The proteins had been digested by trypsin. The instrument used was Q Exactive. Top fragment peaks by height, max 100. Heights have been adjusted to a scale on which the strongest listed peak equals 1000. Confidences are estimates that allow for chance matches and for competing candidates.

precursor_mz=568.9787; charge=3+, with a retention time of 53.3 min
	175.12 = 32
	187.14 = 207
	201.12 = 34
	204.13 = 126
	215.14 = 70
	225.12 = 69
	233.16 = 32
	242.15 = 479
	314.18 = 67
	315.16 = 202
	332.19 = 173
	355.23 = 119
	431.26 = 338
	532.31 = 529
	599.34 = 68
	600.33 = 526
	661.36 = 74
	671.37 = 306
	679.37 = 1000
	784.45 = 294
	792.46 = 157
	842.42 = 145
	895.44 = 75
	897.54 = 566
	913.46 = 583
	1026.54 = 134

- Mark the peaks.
  internal-TV (201.12) | y2 (204.13) | internal-GAI (242.15) | y3-H2O (314.18) | y3-NH3 (315.16) | y3 (332.19) | y4 (431.26) | y5 (532.31) | b5 (599.34) | y6-H2O (661.36) | y6 (679.37) | y7 (792.46) | b8 (842.42) | b9-H2O (895.44) | b9 (913.46) | b10 (1026.54)

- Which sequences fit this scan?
  KDLLEAN[Deamidated]GAIFTVQGK
Confidence in the match: highly likely, 95%
Could also be: none

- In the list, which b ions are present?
  b5, b8, b9 and b10.